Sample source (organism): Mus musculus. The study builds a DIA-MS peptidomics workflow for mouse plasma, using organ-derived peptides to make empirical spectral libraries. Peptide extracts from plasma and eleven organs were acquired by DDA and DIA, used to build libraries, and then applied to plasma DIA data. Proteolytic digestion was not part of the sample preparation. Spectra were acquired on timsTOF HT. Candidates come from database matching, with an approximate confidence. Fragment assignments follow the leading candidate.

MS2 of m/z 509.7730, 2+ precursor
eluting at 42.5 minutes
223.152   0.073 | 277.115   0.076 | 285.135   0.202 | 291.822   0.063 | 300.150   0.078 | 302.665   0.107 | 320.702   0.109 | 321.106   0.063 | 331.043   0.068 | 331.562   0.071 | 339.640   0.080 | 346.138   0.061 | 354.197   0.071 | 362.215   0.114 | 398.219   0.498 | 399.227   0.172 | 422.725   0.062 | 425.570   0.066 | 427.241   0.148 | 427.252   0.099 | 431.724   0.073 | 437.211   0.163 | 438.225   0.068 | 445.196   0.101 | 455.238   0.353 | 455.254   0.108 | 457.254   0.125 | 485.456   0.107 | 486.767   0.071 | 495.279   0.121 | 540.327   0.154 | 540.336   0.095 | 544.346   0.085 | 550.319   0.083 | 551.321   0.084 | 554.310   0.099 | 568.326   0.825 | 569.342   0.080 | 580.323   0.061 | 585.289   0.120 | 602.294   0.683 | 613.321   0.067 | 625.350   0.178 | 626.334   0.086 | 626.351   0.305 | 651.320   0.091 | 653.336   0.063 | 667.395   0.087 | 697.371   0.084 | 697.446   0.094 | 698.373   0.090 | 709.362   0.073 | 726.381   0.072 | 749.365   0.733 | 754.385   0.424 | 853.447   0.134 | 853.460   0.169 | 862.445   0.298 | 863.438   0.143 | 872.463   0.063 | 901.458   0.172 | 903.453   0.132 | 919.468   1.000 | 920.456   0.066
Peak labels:
- y5, 602.29
- y6 +F, 749.37
- y7 +L, 862.45
- y7++, 431.72
- y8 +G, 919.47
- b5, 554.31
- b6 +L, 667.40
- b8 +GE, 853.46
- y2-H2O, 277.12
- y7-H2O++, 422.73
- y8-H2O, 901.46
- internal LFH, 398.22
- internal GLFH, 455.24
Shortlist:
#1 VGLFHLGEF | 99%
Calculated monoisotopic mass: 1017.5284 Da
Share of listed intensity explained: 41%
Bond coverage: 7 of 8
From protein: DNA damage-binding protein 1 (Ddb1, Q3U1J4)
Taxon: Mus musculus